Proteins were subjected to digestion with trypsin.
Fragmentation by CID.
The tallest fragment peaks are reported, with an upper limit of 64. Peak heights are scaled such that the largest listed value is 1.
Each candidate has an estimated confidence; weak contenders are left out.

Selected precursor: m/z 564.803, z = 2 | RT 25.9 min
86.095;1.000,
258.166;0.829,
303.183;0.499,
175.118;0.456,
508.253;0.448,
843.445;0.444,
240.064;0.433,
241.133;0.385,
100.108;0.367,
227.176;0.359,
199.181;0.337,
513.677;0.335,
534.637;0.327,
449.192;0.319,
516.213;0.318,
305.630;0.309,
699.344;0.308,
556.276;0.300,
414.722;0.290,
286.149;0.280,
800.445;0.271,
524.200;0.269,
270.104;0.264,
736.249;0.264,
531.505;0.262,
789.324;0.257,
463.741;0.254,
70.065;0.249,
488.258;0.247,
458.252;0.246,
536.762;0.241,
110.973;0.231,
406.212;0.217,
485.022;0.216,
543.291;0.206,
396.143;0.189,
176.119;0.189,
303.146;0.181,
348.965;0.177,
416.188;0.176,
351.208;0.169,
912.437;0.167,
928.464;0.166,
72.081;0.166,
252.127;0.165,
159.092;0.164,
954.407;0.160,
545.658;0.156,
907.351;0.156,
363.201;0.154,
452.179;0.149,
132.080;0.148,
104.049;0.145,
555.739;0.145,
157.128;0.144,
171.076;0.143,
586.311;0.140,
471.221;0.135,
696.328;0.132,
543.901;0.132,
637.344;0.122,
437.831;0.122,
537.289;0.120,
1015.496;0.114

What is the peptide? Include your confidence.
LILC[Carbamidomethyl]HESTR
Confidence: 90%
Other contenders: none close

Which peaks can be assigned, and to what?
86.095 (immonium L/I), 175.118 (y1), 199.181 (a2), 227.176 (b2), 363.201 (y3), 508.253 (y8++), 556.276 (prec-NH3++), 637.344 (b5), 789.324 (y6), 1015.496 (y8)